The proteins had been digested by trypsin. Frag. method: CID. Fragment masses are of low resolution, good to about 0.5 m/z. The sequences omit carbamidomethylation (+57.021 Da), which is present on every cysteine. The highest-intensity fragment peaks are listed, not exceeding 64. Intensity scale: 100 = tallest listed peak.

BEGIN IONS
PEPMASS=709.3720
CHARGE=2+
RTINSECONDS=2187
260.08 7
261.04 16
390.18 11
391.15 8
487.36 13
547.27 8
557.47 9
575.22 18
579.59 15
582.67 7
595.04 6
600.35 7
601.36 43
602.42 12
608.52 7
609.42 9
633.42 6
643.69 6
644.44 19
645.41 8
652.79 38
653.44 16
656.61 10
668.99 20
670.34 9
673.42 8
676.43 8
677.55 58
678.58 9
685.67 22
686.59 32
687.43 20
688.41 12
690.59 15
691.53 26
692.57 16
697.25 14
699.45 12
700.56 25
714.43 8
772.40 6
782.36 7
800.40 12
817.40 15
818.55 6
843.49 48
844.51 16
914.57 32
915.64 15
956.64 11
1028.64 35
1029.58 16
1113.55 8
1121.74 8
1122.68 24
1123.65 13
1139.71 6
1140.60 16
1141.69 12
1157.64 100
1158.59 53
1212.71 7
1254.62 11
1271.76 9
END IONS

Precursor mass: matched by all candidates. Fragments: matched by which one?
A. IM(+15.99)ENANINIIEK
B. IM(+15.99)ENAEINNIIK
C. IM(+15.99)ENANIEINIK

IM(+15.99)ENAEINNIIK, listed as B.

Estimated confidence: very high
Fragment annotation: 260.08 (y2), 261.04 (b2), 390.18 (b3), 487.36 (y4), 547.27 (a5), 575.22 (b5), 579.59 (y10++), 601.36 (y5), 602.42 (y5 M+1), 652.79 (y11++), 700.56 (parent-H2O++), 714.43 (y6), 800.40 (b7-NH3), 817.40 (b7), 818.55 (b7 M+1), 843.49 (y7), 844.51 (y7 M+1), 914.57 (y8), 915.64 (y8 M+1), 1028.64 (y9), 1029.58 (y9 M+1), 1139.71 (y10-H2O), 1140.60 (y10-NH3 or b10-H2O), 1157.64 (y10), 1254.62 (b11-NH3), 1271.76 (b11)